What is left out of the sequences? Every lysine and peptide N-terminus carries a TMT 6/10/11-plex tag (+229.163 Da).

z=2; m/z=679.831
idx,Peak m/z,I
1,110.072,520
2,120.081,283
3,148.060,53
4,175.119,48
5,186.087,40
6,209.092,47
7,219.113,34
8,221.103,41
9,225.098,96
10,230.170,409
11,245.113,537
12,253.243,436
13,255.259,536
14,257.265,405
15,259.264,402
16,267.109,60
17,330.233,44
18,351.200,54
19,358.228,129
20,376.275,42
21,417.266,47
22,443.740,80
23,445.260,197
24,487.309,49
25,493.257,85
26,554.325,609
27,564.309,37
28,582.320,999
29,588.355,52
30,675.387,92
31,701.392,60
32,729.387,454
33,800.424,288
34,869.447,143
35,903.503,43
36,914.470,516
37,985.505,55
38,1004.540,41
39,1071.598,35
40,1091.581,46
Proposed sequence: QSHFANAEPE (very high, 99%)
Elemental formula: C56[13C]4H88N15[15N]O20
Calculated monoisotopic mass: 1357.6465 Da
Share of listed intensity explained: 67%
Cleavages seen: 9 of 9
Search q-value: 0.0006
Protein match: Convicilin (cvc, Q9M3X6)
Organism: Pisum sativum
Residues whose order the peaks leave open: none
Labelled peaks: 582.320: b3+; 554.325: a3+; 245.113: y2+; 110.072: imm(H); 914.470: b6+; 729.387: b4+; 230.170: tag ion; 800.424: b5+; 120.081: imm(F); 445.260: b2+; 358.228: b1+; 225.098: internal SH; 493.257: b7++; 701.392: a4+; 985.505: b7+; 148.060: y1+; 417.266: a2+; 330.233: a1+; 186.087: internal AN; 564.309: b3-H2O+; 219.113: internal FA

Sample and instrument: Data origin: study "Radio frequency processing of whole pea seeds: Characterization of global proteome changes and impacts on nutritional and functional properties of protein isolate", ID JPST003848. The analysed material came from Lathyrus oleraceus subsp. oleraceus. Sample conditions: material: seed protein isolate. enzyme=trypsin. Acquisition was done on Q Exactive.